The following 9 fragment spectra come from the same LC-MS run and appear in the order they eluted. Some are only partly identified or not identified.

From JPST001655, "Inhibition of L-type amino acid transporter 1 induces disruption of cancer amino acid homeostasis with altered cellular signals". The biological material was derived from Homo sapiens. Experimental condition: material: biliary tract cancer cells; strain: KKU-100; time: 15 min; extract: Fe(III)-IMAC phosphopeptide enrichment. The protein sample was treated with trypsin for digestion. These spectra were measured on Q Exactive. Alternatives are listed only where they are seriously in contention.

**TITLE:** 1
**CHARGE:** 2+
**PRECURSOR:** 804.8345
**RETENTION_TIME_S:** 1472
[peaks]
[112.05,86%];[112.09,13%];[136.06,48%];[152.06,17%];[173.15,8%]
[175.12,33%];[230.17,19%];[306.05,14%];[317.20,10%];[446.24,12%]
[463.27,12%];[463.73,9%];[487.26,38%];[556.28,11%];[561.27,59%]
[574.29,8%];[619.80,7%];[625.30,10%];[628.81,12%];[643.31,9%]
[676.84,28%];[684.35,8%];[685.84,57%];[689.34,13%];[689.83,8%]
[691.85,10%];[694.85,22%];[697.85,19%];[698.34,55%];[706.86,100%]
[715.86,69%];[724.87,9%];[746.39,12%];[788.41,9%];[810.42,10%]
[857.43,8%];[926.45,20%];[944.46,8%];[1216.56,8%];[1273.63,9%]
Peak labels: y1 175.12; y4 487.26; b1 317.20; b2 446.24; b3 561.27; b5 788.41; y5-H3PO4 556.28; b6-H3PO4 857.43; immonium R-NH3 112.09; cleaved tag 230.17
Peptide candidates: {"[TMT6plex]-SEDARS[Phospho]S[Phospho]PSQR": "80%", "[TMT6plex]-SEDARS[Phospho]SPS[Phospho]QR": "15%"}
Source protein: DNA replication licensing factor MCM4 (MCM4, P33991)
Precursor neutral mass: 1607.654 Da

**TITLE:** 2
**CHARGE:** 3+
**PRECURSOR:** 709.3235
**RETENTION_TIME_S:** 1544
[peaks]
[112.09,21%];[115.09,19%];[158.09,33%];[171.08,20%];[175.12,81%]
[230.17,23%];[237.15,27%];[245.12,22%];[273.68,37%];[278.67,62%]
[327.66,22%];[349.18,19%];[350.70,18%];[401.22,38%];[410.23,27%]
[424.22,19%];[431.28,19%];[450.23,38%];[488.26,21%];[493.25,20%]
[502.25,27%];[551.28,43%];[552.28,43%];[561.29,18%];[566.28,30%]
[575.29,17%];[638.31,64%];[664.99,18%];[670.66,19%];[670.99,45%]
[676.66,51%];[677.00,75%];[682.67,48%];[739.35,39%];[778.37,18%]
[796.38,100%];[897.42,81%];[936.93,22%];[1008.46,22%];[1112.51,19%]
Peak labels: y1 175.12; y3 349.18; y4 450.23; y5 551.28; y6 638.31; y7 739.35; y8 796.38; y9 897.42; y11 1112.51; b2++ 237.15; b3++ 327.66; y1-NH3 158.09; y2-NH3 245.12; y8-H2O 778.37; y10-NH3 1008.46; b3-H3PO4++ 278.67; b5-H3PO4++ 350.70; b8-H3PO4++ 502.25; b9-H3PO4++ 566.28; precursor-H3PO4+++ 676.66; immonium R-NH3 112.09; cleaved tag 230.17; precursor-H3PO4+++ isotope 677.00
Peptide candidates: {"[TMT6plex]-SRT[Phospho]GSESSQTGTSTTSSR": "80%", "[TMT6plex]-SRTGS[Phospho]ESSQTGTSTTSSR": "5%"}
Source protein: Eukaryotic translation initiation factor 4B (EIF4B, P23588)
Precursor neutral mass: 2124.949 Da

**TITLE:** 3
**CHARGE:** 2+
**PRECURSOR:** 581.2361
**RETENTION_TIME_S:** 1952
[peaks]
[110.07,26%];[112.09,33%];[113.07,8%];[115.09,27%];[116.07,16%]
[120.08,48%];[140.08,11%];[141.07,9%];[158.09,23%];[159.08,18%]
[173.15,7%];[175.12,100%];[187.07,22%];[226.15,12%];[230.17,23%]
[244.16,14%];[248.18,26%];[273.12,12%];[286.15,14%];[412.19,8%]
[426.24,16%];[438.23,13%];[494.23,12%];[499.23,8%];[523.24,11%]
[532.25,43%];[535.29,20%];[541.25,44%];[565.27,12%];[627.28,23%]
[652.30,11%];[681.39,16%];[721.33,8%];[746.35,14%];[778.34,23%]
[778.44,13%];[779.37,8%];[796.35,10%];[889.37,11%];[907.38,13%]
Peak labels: y1 175.12; y4 494.23; y5 565.27; y6 652.30; b2 286.15; y1-NH3 158.09; y2-NH3 273.12; y7-H3PO4 721.33; y8-H3PO4 778.34; b4-H3PO4 412.19; b5-H3PO4 499.23; b7-H3PO4 627.28; b9-H3PO4 889.37; precursor-H3PO4++ 532.25; SA-H2O internal 141.07; SA internal 159.08; immonium R-NH3 112.09; immonium F 120.08
Peptide candidates: {"[Acetyl]-SRGS[Phospho]SAGFDR": "90%"}
Molecular formula: C43H69N16O20P
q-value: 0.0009
Source protein: Proteasome subunit alpha type-6 (PSMA6, P60900)
Precursor neutral mass: 1160.458 Da

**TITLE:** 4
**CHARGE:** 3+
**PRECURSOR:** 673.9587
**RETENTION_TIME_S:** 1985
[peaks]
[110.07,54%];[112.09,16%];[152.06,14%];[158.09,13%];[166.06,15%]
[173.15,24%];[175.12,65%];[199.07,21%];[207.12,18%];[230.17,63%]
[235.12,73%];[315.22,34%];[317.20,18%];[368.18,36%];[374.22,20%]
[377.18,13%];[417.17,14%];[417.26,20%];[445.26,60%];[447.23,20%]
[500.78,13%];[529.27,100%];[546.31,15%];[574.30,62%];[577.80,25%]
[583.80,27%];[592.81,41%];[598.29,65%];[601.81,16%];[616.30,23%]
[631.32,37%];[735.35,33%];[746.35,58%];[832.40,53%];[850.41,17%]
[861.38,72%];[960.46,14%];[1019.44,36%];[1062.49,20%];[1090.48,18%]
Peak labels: y1 175.12; y4 529.27; y6++ 417.17; b1 317.20; b2 374.22; b3 445.26; b4 574.30; b5 631.32; b6 746.35; b7 861.38; b9 1019.44; b10 1090.48; y1-NH3 158.09; y5-H3PO4 598.29; y6-H3PO4 735.35; y6-H3PO4++ 368.18; y7-H3PO4 832.40; y9-H3PO4 960.46; a3 417.26; a4 546.31; a10 1062.49; PH-CO internal 207.12; PH internal 235.12; immonium H 110.07; immonium R-NH3 112.09; cleaved tag 230.17
Peptide candidates: {"[TMT6plex]-SGAEGDDTGAPHS[Phospho]PQER": "99%"}
Molecular formula: C75[13C]4H124N24[15N]O35P
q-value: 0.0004
Source protein: HEAT repeat-containing protein 6 (HEATR6, Q6AI08)
Precursor neutral mass: 2018.854 Da

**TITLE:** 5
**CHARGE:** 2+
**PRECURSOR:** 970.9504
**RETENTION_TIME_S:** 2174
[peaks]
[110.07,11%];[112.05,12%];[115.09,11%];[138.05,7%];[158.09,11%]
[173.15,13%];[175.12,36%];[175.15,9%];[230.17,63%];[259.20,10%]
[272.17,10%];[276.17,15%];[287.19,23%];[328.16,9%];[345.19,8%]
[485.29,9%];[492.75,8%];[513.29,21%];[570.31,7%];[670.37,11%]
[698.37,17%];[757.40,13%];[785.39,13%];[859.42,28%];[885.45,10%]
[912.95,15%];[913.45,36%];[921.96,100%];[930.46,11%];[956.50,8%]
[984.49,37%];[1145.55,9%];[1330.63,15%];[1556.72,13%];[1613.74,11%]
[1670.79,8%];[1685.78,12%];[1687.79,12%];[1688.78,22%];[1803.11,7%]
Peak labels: y1 175.12; y2 276.17; b1 287.19; b3 513.29; b4 570.31; b5 698.37; b6 785.39; b7 913.45; b8 984.49; y1-NH3 158.09; y3-H3PO4 345.19; y9-H3PO4 859.42; y10-H3PO4 930.46; y12-H3PO4 1145.55; y14-H3PO4 1330.63; y16-H3PO4 1556.72; a1 259.20; a3 485.29; a5 670.37; a6 757.40; a7 885.45; a8 956.50; precursor-H3PO4++ 921.96; cleaved tag 230.17
Peptide candidates: {"[TMT6plex]-GPEGQSQAPASTSAS[Phospho]TR": "65%", "[TMT6plex]-GPEGQSQAPAS[Phospho]TSASTR": "10%", "[TMT6plex]-GPEGQSQAPASTS[Phospho]ASTR": "10%", "[TMT6plex]-GPEGQSQAPAST[Phospho]SASTR": "5%"}
Source protein: A-kinase anchor protein 13 (AKAP13, Q12802)
Precursor neutral mass: 1939.886 Da

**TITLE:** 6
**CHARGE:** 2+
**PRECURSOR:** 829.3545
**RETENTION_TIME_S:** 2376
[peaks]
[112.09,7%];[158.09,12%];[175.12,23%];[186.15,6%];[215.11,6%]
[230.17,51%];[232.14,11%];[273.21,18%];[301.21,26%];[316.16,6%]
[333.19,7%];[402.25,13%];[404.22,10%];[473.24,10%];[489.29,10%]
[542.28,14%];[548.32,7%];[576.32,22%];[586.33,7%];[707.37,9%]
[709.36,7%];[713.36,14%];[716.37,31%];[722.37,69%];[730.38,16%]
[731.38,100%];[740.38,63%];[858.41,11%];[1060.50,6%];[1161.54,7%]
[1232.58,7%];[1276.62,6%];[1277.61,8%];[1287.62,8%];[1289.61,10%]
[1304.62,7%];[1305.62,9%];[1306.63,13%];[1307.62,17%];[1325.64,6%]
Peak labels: y1 175.12; y2 232.14; y3 333.19; y4 404.22; b1 301.21; b2 402.25; b3 489.29; b4 576.32; y1-NH3 158.09; y2-NH3 215.11; y3-NH3 316.16; y5-H3PO4 473.24; y6-H3PO4 586.33; y8-H3PO4 730.38; a1 273.21; a4 548.32; immonium R-NH3 112.09; cleaved tag 230.17
Peptide candidates: {"[TMT6plex]-ATSSSS[Phospho]GSLS[Phospho]ATGR": "50%", "[TMT6plex]-ATSSS[Phospho]SGSLS[Phospho]ATGR": "45%"}
Source protein: Lamin-B2 (LMNB2, Q03252)
Precursor neutral mass: 1656.694 Da

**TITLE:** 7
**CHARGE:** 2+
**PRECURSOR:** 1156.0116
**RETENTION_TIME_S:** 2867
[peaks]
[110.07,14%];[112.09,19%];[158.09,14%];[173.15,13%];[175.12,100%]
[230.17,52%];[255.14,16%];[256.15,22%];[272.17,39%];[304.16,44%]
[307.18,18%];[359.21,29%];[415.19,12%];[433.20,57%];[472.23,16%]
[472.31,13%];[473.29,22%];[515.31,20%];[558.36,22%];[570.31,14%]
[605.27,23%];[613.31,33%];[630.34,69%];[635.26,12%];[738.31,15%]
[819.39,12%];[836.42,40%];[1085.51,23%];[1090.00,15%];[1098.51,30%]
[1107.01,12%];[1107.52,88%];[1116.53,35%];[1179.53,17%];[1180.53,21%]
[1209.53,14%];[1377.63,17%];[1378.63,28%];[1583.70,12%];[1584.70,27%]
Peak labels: y1 175.12; y2 304.16; y3 433.20; y5 635.26; y10 1179.53; y12 1377.63; b1 359.21; b2 515.31; b3 630.34; y1-NH3 158.09; y3-H2O 415.19; y14-H3PO4 1583.70; b3-NH3 613.31; b5-H3PO4 836.42; precursor-H3PO4++ 1107.01; immonium H 110.07; immonium R-NH3 112.09; cleaved tag 230.17; y10 isotope 1180.53; y12 isotope 1378.63
Peptide candidates: {"[TMT6plex]-ERDHS[Phospho]PTPSVFNSDEER": "98%"}
Molecular formula: C90[13C]4H145N27[15N]O38P
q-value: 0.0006
Source protein: Pre-mRNA 3'-end-processing factor FIP1 (FIP1L1, Q6UN15)
Precursor neutral mass: 2310.009 Da

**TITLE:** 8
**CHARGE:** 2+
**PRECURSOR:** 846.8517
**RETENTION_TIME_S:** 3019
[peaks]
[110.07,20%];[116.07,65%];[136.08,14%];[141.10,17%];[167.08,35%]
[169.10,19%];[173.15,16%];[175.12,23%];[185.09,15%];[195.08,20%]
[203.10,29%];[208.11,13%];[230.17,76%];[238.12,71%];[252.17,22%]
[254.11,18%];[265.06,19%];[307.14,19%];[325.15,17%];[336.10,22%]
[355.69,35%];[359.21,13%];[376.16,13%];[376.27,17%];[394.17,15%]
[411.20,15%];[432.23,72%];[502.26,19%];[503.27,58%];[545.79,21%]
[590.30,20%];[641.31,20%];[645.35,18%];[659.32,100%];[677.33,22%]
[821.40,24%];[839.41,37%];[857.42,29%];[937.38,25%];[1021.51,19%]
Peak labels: y1 116.07; y2 203.10; b2 432.23; b3 503.27; b4 590.30; y2-H2O 185.09; b5-H3PO4 659.32; b7-H3PO4 857.42; b7-H2O 937.38; S[Phospho]PA internal 336.10; cleaved tag 230.17
Peptide candidates: {"[TMT6plex]-SDASS[Phospho]PTIS[Phospho]PASSP": "40%", "[TMT6plex]-SDASSPTIS[Phospho]PASS[Phospho]P": "20%", "[TMT6plex]-SDASSPT[Phospho]IS[Phospho]PASSP": "15%", "[TMT6plex]-SDASSPTIS[Phospho]PAS[Phospho]SP": "10%"}
Source protein: Krueppel-like factor 13 (KLF13, Q9Y2Y9)
Precursor neutral mass: 1691.689 Da

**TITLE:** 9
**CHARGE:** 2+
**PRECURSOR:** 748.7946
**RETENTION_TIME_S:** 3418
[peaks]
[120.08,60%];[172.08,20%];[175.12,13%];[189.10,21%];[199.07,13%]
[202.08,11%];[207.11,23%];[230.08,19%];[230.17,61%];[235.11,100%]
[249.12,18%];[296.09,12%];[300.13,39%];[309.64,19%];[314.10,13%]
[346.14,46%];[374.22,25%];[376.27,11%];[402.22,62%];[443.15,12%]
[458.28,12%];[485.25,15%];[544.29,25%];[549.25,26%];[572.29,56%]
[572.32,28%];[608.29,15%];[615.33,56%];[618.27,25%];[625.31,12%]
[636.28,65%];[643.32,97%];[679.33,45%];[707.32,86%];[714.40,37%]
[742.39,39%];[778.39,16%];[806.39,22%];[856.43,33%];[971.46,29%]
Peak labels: b2 402.22; b3 549.25; b4 636.28; b5 707.32; b6 806.39; y2-H3PO4 235.11; b3-CH4SO 485.25; b4-CH4SO 572.29; b4-H2O 618.27; b5-CH4SO 643.32; b6-CH4SO 742.39; b7-CH4SO 856.43; b8-CH4SO 971.46; a2 374.22; a4 608.29; a5 679.33; a6 778.39; immonium F 120.08; cleaved tag 230.17
Peptide candidates: {"[TMT6plex]-GDM[Oxidation]SAVNDES[Phospho]F": "99%"}
Molecular formula: C55[13C]4H91N13[15N]O27PS
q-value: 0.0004
Source protein: RING1 and YY1-binding protein (RYBP, Q8N488)
Precursor neutral mass: 1495.575 Da